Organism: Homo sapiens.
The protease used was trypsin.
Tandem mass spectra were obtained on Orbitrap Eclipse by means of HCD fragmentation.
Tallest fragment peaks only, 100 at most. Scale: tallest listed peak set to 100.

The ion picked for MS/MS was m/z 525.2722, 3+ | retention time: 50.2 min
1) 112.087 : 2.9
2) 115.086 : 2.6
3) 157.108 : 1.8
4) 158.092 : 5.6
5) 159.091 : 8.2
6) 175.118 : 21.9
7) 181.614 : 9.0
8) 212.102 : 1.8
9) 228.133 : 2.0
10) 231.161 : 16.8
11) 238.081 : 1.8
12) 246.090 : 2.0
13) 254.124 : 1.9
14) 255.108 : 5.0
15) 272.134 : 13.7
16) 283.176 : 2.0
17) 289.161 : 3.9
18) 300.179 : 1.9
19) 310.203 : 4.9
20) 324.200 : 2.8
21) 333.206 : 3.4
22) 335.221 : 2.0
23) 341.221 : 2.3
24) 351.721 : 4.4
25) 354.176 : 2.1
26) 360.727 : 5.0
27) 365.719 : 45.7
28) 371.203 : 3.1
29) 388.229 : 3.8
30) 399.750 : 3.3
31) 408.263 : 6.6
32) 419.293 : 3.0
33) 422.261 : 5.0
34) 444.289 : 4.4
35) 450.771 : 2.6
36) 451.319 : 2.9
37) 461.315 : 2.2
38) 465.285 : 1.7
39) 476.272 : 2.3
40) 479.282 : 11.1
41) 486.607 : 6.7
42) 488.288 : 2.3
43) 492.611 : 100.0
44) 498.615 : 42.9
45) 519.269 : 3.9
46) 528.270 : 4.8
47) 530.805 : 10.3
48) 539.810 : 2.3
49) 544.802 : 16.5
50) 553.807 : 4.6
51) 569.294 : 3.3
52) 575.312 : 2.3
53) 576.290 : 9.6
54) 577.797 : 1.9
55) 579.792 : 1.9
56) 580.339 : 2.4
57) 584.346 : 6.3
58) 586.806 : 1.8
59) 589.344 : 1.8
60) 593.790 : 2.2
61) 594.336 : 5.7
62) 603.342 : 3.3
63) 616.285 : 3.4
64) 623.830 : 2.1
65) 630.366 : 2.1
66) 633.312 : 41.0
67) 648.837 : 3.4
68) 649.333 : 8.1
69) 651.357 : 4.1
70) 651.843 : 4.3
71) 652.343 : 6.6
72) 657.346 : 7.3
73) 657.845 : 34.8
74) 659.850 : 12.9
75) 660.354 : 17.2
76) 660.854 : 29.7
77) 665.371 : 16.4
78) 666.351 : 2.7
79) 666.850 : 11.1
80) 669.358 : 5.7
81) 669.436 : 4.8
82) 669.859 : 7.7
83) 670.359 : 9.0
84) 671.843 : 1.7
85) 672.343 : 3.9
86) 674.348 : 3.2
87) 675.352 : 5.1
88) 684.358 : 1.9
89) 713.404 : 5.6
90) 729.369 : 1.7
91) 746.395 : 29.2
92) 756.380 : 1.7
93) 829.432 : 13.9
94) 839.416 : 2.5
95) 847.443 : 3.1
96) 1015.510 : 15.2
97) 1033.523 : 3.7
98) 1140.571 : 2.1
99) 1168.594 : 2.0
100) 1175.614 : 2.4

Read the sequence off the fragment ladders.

The precursor has m/z 525.2722 and charge 3+, which gives a neutral mass of 1572.795 Da.

Reading from the C-terminal end, the y series starts at water plus a proton (19.018):
y1 175.118: +156.100 = R
y2 289.161: +114.043 = N
y3 388.229: +99.068 = V
y4 519.269: +131.040 = M
y5 576.290: +57.021 = G
y6 633.312: +57.022 = G
y7 746.395: +113.083 = L/I
Taking the last y ion from MH+ leaves 827.41 = a gap of unknown composition

Together the steps give [827.41]LGGMVNR, with each open stretch written as its mass. Any L could be I.

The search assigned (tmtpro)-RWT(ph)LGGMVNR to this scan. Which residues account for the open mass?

(tmtpro)-RWT(ph) weighs 827.402, for the gap of 827.41.
Its calculated mass is 1572.792 Da, and the precursor gives 1572.795.

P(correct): 0.99
Matched peaks:
imm(R-NH3) 112.087
y1-H2O 157.108
y1-NH3 158.092
imm(W) 159.091
y1 175.118
int LGG 228.133
b1(2+) 231.161
int GGM 246.090
y2-NH3 272.134
y2 289.161
b2(2+) 324.200
b3-H3PO4(2+) 365.719
y3-NH3 371.203
y3 388.229
b4-H3PO4(2+) 422.261
b5-H3PO4(2+) 450.771
b1 461.315
b6-H3PO4(2+) 479.282
parent-H3PO4(3+) 492.611
y4 519.269
b6(2+) 528.270
b7-H3PO4(2+) 544.802
y5 576.290
b7(2+) 593.790
b8-H3PO4(2+) 594.336
y6-NH3 616.285
b2-NH3 630.366
y6 633.312
b9-H3PO4(2+) 651.357
y7-NH3 729.369
y7 746.395
y8-H3PO4 829.432
y9-H3PO4 1015.510